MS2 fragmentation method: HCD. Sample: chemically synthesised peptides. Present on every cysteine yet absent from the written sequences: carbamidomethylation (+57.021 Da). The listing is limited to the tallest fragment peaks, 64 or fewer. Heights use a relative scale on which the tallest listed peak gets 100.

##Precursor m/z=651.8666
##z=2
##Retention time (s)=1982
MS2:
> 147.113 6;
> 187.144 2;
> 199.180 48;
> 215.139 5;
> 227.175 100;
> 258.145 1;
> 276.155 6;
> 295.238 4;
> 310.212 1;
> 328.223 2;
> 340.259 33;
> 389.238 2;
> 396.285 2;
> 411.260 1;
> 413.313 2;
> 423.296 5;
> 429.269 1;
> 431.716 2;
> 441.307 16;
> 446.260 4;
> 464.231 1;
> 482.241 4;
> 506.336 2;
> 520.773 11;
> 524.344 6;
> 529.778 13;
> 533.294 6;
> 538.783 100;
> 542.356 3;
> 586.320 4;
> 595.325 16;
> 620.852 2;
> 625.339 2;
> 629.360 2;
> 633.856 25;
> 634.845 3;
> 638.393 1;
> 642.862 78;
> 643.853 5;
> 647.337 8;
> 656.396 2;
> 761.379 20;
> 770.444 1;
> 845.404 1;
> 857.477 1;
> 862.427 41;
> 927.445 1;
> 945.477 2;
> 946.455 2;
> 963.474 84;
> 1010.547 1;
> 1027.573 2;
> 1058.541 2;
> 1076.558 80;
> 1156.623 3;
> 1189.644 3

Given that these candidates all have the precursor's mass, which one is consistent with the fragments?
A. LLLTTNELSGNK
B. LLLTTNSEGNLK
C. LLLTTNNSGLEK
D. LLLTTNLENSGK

Pick C, LLLTTNNSGLEK.

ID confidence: 0.99
Ions assigned:
m/z 147.113: y1
m/z 276.155: y2
m/z 389.238: y3
m/z 446.260: y4
m/z 533.294: y5
m/z 647.337: y6
m/z 761.379: y7
m/z 862.427: y8
m/z 431.716: y8^2+
m/z 963.474: y9
m/z 482.241: y9^2+
m/z 1076.558: y10
m/z 538.783: y10^2+
m/z 1189.644: y11
m/z 595.325: y11^2+
m/z 227.175: b2
m/z 340.259: b3
m/z 441.307: b4
m/z 542.356: b5
m/z 656.396: b6
m/z 770.444: b7
m/z 857.477: b8
m/z 1027.573: b10
m/z 1156.623: b11
m/z 258.145: y2-18
m/z 845.404: y8-17
m/z 946.455: y9-17
m/z 1058.541: y10-18
m/z 529.778: y10-18^2+
m/z 586.320: y11-18^2+
m/z 423.296: b4-18
m/z 524.344: b5-18
m/z 638.393: b6-18
m/z 1010.547: b10-17
m/z 199.180: a2
m/z 413.313: a4
m/z 642.862: p-18^2+
m/z 187.144: internal-LT-28
m/z 215.139: internal-LT
m/z 310.212: internal-LLT-18
m/z 328.223: internal-LLT
m/z 429.269: internal-LLTT